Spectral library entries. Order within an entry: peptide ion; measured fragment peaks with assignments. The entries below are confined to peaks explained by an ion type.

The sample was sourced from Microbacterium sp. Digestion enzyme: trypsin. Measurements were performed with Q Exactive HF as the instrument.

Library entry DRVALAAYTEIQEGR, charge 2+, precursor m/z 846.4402
175.119 49 y1
232.140 100 y2
255.109 53 b2-NH3
354.177 19 b3-NH3
602.324 21 y5
788.915 16 y14 2+
995.474 19 y8
1066.526 21 y9
1090.548 23 b10
1137.558 29 y10
1321.673 16 y12
1420.763 26 y13
1460.729 20 b13
Match probability: 0.99

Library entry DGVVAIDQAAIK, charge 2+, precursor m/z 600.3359
84.045 6 Q-NH3 immonium
84.081 8 K-NH3 immonium
86.097 29 L/I immonium
129.103 15 y1-H2O
130.087 9 y1-NH3
143.118 16 int. VA-CO
145.061 6 a2
147.113 15 y1
171.113 14 int. VA
173.056 28 b2
244.095 7 int. DQ
244.130 40 a3
260.197 8 y2
272.124 100 b3
315.131 8 int. DQA
331.234 13 y3
371.191 11 b4
386.169 13 int. DQAA
402.272 10 y4
414.234 7 a5
442.226 6 b5
513.300 4 y5-NH3
530.332 11 y5
645.359 30 y6
758.442 39 y7
829.478 71 y8
928.548 43 y9
Match probability: 0.99